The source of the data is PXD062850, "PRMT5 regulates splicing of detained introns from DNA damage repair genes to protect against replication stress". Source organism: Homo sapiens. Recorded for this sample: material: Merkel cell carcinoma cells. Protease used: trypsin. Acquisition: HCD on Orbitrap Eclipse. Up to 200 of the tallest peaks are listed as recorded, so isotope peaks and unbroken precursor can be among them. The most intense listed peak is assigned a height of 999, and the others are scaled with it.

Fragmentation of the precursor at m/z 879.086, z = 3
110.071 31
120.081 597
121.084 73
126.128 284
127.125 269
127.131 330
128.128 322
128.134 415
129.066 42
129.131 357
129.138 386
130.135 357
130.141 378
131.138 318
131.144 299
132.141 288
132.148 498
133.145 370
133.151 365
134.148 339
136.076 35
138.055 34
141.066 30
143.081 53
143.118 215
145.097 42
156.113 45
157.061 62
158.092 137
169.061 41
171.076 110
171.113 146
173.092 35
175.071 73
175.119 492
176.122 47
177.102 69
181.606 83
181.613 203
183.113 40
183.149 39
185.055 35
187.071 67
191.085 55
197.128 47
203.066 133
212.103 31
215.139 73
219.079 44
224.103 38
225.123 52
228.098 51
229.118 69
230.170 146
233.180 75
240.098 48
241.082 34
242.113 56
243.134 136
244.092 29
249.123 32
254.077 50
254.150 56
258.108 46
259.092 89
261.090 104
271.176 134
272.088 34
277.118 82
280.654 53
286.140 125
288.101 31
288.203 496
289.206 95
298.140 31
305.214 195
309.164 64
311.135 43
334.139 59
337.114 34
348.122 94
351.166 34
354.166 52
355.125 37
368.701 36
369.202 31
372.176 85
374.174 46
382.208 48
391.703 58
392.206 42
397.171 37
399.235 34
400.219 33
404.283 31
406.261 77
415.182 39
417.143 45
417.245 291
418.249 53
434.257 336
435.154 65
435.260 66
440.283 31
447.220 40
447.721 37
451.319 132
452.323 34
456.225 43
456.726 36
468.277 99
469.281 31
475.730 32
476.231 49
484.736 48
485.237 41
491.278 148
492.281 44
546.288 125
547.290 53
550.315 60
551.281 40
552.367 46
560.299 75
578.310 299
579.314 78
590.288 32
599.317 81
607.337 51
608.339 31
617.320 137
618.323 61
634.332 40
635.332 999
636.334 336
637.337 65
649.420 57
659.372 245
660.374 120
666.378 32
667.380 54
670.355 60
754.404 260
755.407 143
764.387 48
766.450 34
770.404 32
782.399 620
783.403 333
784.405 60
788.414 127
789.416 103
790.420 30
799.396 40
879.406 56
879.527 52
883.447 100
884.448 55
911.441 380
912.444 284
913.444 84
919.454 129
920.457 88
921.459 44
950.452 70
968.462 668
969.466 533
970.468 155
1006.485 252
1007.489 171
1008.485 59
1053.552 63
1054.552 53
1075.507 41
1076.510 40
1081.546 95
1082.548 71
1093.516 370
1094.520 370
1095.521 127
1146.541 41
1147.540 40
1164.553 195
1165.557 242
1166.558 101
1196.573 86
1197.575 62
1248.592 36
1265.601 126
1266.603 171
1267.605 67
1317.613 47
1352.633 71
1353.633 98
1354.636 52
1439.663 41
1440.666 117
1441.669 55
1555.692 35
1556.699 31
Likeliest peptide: [TMTpro]-EGSGFEGLDSSTASSMELEELR
Est. probability: 99%
PTMs: a TMTpro tag on the N-terminus
Molecular formula: C103[13C]7H176N26[15N]2O44S
Calculated monoisotopic mass: 2634.2291 Da
Matched intensity: 85%
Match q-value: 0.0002
Protein: Golgin subfamily A member 5 (GOLGA5, Q8TBA6)
Organism: Homo sapiens
Observed mass: 2634.236 Da
Fragment annotation:
m/z 175.119: y1
m/z 288.203: y2
m/z 417.245: y3
m/z 546.288: y4
m/z 659.372: y5
m/z 788.414: y6
m/z 919.454: y7
m/z 1006.485: y8
m/z 1093.516: y9
m/z 1164.553: y10
m/z 1265.601: y11
m/z 1352.633: y12
m/z 1439.663: y13
m/z 434.257: b1
m/z 491.278: b2
m/z 578.310: b3
m/z 635.332: b4
m/z 782.399: b5
m/z 911.441: b6
m/z 968.462: b7
m/z 1081.546: b8
m/z 1196.573: b9
m/z 158.092: y1-NH3
m/z 271.176: y2-NH3
m/z 399.235: y3-H2O
m/z 400.219: y3-NH3
m/z 770.404: y6-H2O
m/z 1075.507: y9-H2O
m/z 1146.541: y10-H2O
m/z 560.299: b3-H2O
m/z 617.320: b4-H2O
m/z 764.387: b5-H2O
m/z 950.452: b7-H2O
m/z 406.261: a1
m/z 550.315: a3
m/z 607.337: a4
m/z 754.404: a5
m/z 883.447: a6
m/z 1053.552: a8
m/z 143.118: internal GL-CO
m/z 145.097: internal TA-CO
m/z 157.061: internal SS-H2O
m/z 169.061: internal EG-H2O
m/z 171.113: internal GL
m/z 173.092: internal TA
m/z 175.071: internal SS
m/z 185.055: internal DS-H2O
m/z 187.071: internal EG
m/z 191.085: internal SM-CO
m/z 203.066: internal DS
m/z 215.139: internal EL-CO
m/z 219.079: internal SM
m/z 225.123: internal EL-H2O
m/z 229.118: internal LD
m/z 241.082: internal EE-H2O
m/z 243.134: internal EL
m/z 249.123: internal FE-CO
m/z 259.092: internal EE
m/z 261.090: internal ME
m/z 277.118: internal FE
m/z 286.140: internal GLD
m/z 334.139: internal GFE
m/z 348.122: internal SME
m/z 354.166: internal ELE-H2O
m/z 372.176: internal ELE
m/z 374.174: internal MEL
m/z 415.182: internal EGLD
m/z 435.154: internal SSME
m/z 447.220: internal FEGL
m/z 120.081: imm(F)
m/z 305.214: tag ion
m/z 126.128: reporter
m/z 127.125: reporter
m/z 127.131: reporter
m/z 128.128: reporter
m/z 128.134: reporter
m/z 129.131: reporter
m/z 129.138: reporter
m/z 130.135: reporter
m/z 130.141: reporter
m/z 131.138: reporter
m/z 131.144: reporter
m/z 132.141: reporter
m/z 132.148: reporter
m/z 133.145: reporter
m/z 133.151: reporter
m/z 134.148: reporter
m/z 121.084: imm(F) isotope
m/z 176.122: y1 isotope
m/z 289.206: y2 isotope
m/z 418.249: y3 isotope
m/z 435.260: b1 isotope
m/z 492.281: b2 isotope
m/z 547.290: y4 isotope
m/z 579.314: b3 isotope
m/z 608.339: a4 isotope
m/z 618.323: b4-H2O isotope
m/z 636.334: b4 isotope
m/z 637.337: b4 2nd isotope
m/z 660.374: y5 isotope
m/z 755.407: a5 isotope
m/z 783.403: b5 isotope
m/z 784.405: b5 2nd isotope
m/z 789.416: y6 isotope
m/z 790.420: y6 2nd isotope
m/z 884.448: a6 isotope
m/z 912.444: b6 isotope
m/z 913.444: b6 2nd isotope
m/z 920.457: y7 isotope
m/z 921.459: y7 2nd isotope
m/z 969.466: b7 isotope
m/z 970.468: b7 2nd isotope
m/z 1007.489: y8 isotope
m/z 1008.485: y8 2nd isotope
m/z 1054.552: a8 isotope
m/z 1076.510: y9-H2O isotope
m/z 1082.548: b8 isotope
m/z 1094.520: y9 isotope
m/z 1095.521: y9 2nd isotope
m/z 1147.540: y10-H2O isotope
m/z 1165.557: y10 isotope
m/z 1166.558: y10 2nd isotope
m/z 1197.575: b9 isotope
m/z 1266.603: y11 isotope
m/z 1267.605: y11 2nd isotope
m/z 1353.633: y12 isotope
m/z 1354.636: y12 2nd isotope